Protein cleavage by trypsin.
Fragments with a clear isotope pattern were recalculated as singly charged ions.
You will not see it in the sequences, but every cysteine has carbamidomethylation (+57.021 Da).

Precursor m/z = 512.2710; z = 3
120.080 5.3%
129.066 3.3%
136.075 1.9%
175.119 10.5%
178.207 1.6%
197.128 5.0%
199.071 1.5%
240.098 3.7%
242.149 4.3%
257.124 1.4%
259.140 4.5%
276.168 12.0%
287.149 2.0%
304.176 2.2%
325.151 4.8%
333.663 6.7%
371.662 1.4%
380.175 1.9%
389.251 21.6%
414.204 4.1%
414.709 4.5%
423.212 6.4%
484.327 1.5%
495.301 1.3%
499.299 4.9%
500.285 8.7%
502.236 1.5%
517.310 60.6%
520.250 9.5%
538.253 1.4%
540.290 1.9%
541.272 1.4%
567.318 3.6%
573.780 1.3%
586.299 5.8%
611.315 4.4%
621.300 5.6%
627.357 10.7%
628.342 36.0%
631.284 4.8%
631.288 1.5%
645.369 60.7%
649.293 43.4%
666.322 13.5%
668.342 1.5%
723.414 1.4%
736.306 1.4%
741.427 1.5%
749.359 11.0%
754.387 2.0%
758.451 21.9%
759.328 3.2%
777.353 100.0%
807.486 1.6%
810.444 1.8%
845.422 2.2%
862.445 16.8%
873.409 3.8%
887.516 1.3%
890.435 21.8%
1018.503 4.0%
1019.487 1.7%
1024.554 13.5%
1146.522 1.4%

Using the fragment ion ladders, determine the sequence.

Since the precursor at m/z 512.2710 has charge 3+, its neutral mass is 1533.791 Da.

We read the y series from the C-terminus, starting from water plus a proton (19.018):
y1 175.119: +156.101 = R
y2 276.168: +101.049 = T
y3 389.251: +113.083 = L/I
y4 517.310: +128.059 = Q
y5 645.369: +128.059 = Q
y6 758.451: +113.082 = L/I
From: last y ion; to: whole peptide (MH+); difference: 776.35 = residues left unassigned

b ions, from the N-terminus, starting at a proton (1.007):
b2 304.176: +303.169 = a mass that would fit F + R
b4 520.250: +216.074 = a mass that would fit D + T, or E + S
b5 649.293: +129.043 = E
b6 777.353: +128.060 = Q
b7 890.435: +113.082 = L/I
b8 1018.503: +128.068 = Q

From these steps alone: <gap 303.169><gap 216.074>EQLQQLTR. L stands for leucine or isoleucine, which have the same mass.

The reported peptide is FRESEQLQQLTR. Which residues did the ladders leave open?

The gap of 303.169 is FR, calculated 303.170.
The gap of 216.074 is ES, calculated 216.075.
The whole peptide comes to 1533.790 Da, against 1533.791 measured.

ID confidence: 0.99
Annotation:
175.119 → y1
276.168 → y2
389.251 → y3
517.310 → y4
645.369 → y5
758.451 → y6
304.176 → b2
520.250 → b4
649.293 → b5
325.151 → b5^2
777.353 → b6
890.435 → b7
1018.503 → b8
573.780 → b9^2
259.140 → y2-NH3
499.299 → y4-H2O
500.285 → y4-NH3
627.357 → y5-H2O
628.342 → y5-NH3
741.427 → y6-NH3
287.149 → b2-NH3
502.236 → b4-H2O
631.284 → b5-H2O
380.175 → b6-H2O^2
873.409 → b7-NH3
621.300 → a5
749.359 → a6
862.445 → a7
242.149 → int QL
257.124 → int QQ
120.080 → Imm-F